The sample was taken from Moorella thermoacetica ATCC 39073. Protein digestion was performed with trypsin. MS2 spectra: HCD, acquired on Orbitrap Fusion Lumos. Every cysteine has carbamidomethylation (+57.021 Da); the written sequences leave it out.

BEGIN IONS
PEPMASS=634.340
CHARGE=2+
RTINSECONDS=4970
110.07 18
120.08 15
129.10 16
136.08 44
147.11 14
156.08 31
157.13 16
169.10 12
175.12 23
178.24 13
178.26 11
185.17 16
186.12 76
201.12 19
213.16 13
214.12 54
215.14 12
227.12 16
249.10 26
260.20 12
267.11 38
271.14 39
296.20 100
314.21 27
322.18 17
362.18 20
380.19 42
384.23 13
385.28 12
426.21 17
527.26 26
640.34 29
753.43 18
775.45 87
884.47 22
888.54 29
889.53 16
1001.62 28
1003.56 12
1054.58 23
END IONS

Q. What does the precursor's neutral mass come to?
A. Multiplying (m/z − 1.00728) by 2 gives a neutral mass of 1266.665 Da.

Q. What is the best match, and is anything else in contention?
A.
  NVGLMILTGAAAH (prob. 90%)

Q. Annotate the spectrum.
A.
mz,ion
186.12,a2
214.12,b2
271.14,b3
156.08,y1
640.34,y7
527.26,y6
1054.58,y11
884.47,y9
110.07,immonium H
753.43,y8
426.21,y5
227.12,y2
384.23,b4

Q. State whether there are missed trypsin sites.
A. None were missed.

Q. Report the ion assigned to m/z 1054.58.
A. Ion: y11. m/z: 1054.58. Corresponds to the last 11 residues (GLMILTGAAAH), charge 1+.

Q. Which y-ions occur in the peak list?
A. y1, y2, y5, y6, y7, y8, y9 and y11.